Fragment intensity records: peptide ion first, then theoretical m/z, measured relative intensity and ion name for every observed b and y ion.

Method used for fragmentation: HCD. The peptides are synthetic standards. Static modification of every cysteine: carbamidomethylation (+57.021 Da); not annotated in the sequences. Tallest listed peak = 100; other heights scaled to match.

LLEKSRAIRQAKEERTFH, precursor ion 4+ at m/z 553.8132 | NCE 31
156.077,33 [y1+]; 227.175,7 [b2+]; 345.172,27 [y5++]; 619.678,13 [y15+++]; 662.692,100 [y16+++]; 686.392,20 [b17+++]; 700.387,80 [y17+++]; 762.454,20 [b13++]

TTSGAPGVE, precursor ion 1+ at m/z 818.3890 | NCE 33
148.060,5 [y1+]; 203.103,1 [b2+]; 247.129,9 [y2+]; 304.150,6 [y3+]; 347.156,2 [b4+]; 401.203,100 [y4+]; 418.193,3 [b5+]; 472.240,6 [y5+]; 671.336,2 [b8+]

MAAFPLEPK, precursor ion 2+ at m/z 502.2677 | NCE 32
147.113,5 [y1+]; 203.085,74 [b2+]; 244.166,71 [y2+]; 274.122,63 [b3+]; 292.176,13 [y5++]; 365.710,4 [y6++]; 373.208,8 [y3+]; 421.190,2 [b4+]; 486.292,5 [y4+]; 583.345,100 [y5+];
730.413,27 [y6+]; 801.451,47 [y7+]; 872.488,34 [y8+]

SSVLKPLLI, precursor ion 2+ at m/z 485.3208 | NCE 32
132.102,100 [y1+]; 175.071,49 [b2+]; 245.186,41 [y2+]; 274.140,46 [b3+]; 387.224,22 [b4+]; 455.323,93 [y4+]; 515.319,6 [b5+]; 583.418,56 [y5+]; 612.372,11 [b6+]; 696.502,70 [y6+];
725.456,83 [b7+]; 795.570,27 [y7+]; 838.540,41 [b8+]

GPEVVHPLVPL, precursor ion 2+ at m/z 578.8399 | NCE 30
155.081,3 [b2+]; 229.155,100 [y2+]; 284.124,4 [b3+]; 328.223,1 [y3+]; 383.193,2 [b4+]; 415.232,2 [b8++]; 464.766,2 [b9++]; 482.261,2 [b5+]; 513.293,3 [b10++]; 538.360,2 [y5+];
619.320,13 [b6+]; 675.419,1 [y6+]; 716.373,1 [b7+]; 829.457,9 [b8+]; 873.556,1 [y8+]; 928.525,55 [b9+]

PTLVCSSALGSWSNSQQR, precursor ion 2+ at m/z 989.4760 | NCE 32
175.119,15 [y1+]; 199.108,26 [b2+]; 303.178,4 [y2+]; 312.192,52 [b3+]; 411.260,22 [b4+]; 431.236,2 [y3+]; 518.268,11 [y4+]; 571.291,6 [b5+]; 632.311,10 [y5+]; 719.343,24 [y6+];
816.392,3 [b8+]; 905.422,20 [y7+]; 929.476,2 [b9+]; 992.454,23 [y8+]; 1049.476,100 [y9+]; 1162.560,45 [y10+]; 1233.597,30 [y11+]; 1259.609,24 [b12+]; 1320.629,37 [y12+]; 1407.661,46 [y13+];
1567.692,78 [y14+]; 1666.760,27 [y15+]; 1779.844,3 [y16+]

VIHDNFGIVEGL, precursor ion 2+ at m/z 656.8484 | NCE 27
132.102,23 [y1+]; 189.123,37 [y2+]; 213.160,1 [b2+]; 318.166,19 [y3+]; 350.219,3 [b3+]; 392.193,4 [b7++]; 417.234,13 [y4+]; 448.735,11 [b8++]; 465.246,3 [b4+]; 498.269,10 [b9++];
562.790,4 [b10++]; 579.289,5 [b5+]; 591.301,3 [b11++]; 726.357,12 [b6+]; 783.378,37 [b7+]; 896.462,100 [b8+]; 995.531,61 [b9+]; 1124.573,29 [b10+]; 1181.595,11 [b11+]

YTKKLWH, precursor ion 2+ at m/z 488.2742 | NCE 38
156.077,100 [y1+]; 265.118,11 [b2+]; 342.156,36 [y2+]; 356.219,7 [y5++]; 406.742,17 [y6++]; 455.240,17 [y3+]; 583.335,32 [y4+]; 711.430,13 [y5+]; 812.478,6 [y6+]

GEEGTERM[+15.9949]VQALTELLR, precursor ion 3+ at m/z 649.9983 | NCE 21
175.119,12 [y1+]; 288.203,11 [y2+]; 316.192,3 [y5++]; 372.734,6 [y6++]; 380.167,3 [b7++]; 401.287,10 [y3+]; 408.253,3 [y7++]; 453.685,40 [b8++]; 472.282,13 [y8++]; 503.219,37 [b9++];
521.816,11 [y9++]; 530.330,23 [y4+]; 567.248,51 [b10++]; 595.334,8 [y10++]; 602.767,100 [b11++]; 631.377,67 [y5+]; 659.309,20 [b12++]; 709.833,12 [b13++]; 744.461,55 [y6+]; 759.327,20 [b7+];
774.354,4 [b14++]; 815.499,72 [y7+]; 830.896,5 [b15++]; 887.438,3 [b16++]; 906.362,44 [b8+]; 943.557,42 [y8+]; 1005.431,19 [b9+]; 1042.625,9 [y9+]; 1133.489,4 [b10+]; 1189.661,2 [y10+];
1204.526,7 [b11+]; 1317.610,1 [b12+]

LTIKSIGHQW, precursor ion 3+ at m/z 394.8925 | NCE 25
205.097,15 [y1+]; 215.139,28 [b2+]; 333.156,11 [y2+]; 425.761,4 [b8++]; 428.227,41 [y7++]; 484.769,35 [y8++]; 535.293,100 [y9++]; 640.320,7 [y5+]; 727.352,52 [y6+]; 855.447,35 [y7+]

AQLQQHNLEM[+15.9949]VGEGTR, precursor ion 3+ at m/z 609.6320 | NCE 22
200.103,49 [b2+]; 313.187,11 [b3+]; 333.188,11 [y3+]; 383.182,11 [y7++]; 410.707,3 [b7++]; 441.246,3 [b4+]; 447.703,6 [y8++]; 462.231,9 [y4+]; 467.249,11 [b8++]; 519.252,57 [y5+];
531.770,26 [b9++]; 605.288,51 [b10++]; 618.321,26 [y6+]; 629.796,9 [y11++]; 654.822,17 [b11++]; 683.333,6 [b12++]; 693.825,9 [y12++]; 747.854,3 [b13++]; 757.854,26 [y13++]; 765.356,23 [y7+];
814.396,100 [y14++]; 820.406,3 [b7+]; 894.399,9 [y8+]; 933.490,6 [b8+]; 1062.533,6 [b9+]

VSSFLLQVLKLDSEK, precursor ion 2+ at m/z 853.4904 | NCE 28
147.113,41 [y1+]; 187.108,8 [b2+]; 274.140,8 [b3+]; 276.155,13 [y2+]; 363.187,43 [y3+]; 421.208,12 [b4+]; 478.214,26 [y4+]; 530.306,10 [y9++]; 534.292,33 [b5+]; 586.848,16 [y10++];
591.298,31 [y5+]; 643.390,24 [y11++]; 647.376,17 [b6+]; 716.924,29 [y12++]; 719.393,49 [y6+]; 760.440,54 [y13++]; 775.435,21 [b7+]; 803.956,50 [y14++]; 832.477,62 [y7+]; 874.503,23 [b8+];
931.546,57 [y8+]; 987.587,15 [b9+]; 1059.604,91 [y9+]; 1115.682,6 [b10+]; 1172.688,100 [y10+]; 1228.766,8 [b11+]; 1285.773,37 [y11+]; 1343.793,25 [b12+]; 1430.825,11 [b13+]; 1432.841,6 [y12+];
1519.873,5 [y13+]